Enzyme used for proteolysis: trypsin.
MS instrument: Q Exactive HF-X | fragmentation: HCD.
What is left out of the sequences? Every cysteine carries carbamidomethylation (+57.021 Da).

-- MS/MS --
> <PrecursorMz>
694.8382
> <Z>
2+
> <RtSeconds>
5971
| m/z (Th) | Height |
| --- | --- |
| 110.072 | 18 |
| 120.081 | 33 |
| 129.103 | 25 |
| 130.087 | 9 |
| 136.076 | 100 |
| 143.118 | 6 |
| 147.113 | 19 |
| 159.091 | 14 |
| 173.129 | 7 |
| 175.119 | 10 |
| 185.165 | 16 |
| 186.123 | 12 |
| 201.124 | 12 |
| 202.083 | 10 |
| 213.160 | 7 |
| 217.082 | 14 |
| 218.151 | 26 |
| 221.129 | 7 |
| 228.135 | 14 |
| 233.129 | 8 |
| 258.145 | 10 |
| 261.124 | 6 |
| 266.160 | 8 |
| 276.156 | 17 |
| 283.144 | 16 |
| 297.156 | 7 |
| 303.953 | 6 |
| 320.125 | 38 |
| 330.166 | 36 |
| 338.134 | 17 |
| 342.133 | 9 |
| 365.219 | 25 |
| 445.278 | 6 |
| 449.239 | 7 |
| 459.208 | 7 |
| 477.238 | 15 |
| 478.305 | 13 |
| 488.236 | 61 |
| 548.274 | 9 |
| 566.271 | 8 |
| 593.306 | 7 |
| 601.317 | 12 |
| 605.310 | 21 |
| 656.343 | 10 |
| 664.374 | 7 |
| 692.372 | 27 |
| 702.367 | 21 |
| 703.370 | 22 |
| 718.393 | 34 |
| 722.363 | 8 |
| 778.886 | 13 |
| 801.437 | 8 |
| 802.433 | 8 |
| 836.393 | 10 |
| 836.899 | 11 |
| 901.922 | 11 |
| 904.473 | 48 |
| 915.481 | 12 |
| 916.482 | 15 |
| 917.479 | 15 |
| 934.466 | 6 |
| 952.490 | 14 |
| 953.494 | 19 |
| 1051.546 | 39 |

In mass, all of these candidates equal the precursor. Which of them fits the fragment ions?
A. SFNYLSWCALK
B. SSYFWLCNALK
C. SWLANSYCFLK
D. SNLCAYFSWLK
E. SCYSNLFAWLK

The answer is B, SSYFWLCNALK. Tally of matched b and y ions: 1 for A, 7 for B, 1 for C, 2 for D and 2 for E.

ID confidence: 98%
Peak assignments: Imm-F 120.081 | y1-H2O 129.103 | y1-NH3 130.087 | Imm-Y 136.076 | y1 147.113 | Imm-W 159.091 | b3-H2O 320.125 | b3 338.134 | y4 445.278 | y5 605.310 | y6 718.393 | y7 904.473 | y8 1051.546
Further peaks fit a co-eluting peptide: GIDIHGVPYVINVTLPDEK, 3+, precursor 693.71. Ions: y2 276.156 | y4 488.236 | b6 593.306 | y5 601.317 | b7 692.372 | y6 702.367 | y7 801.437 | y8 915.481 | b9 952.490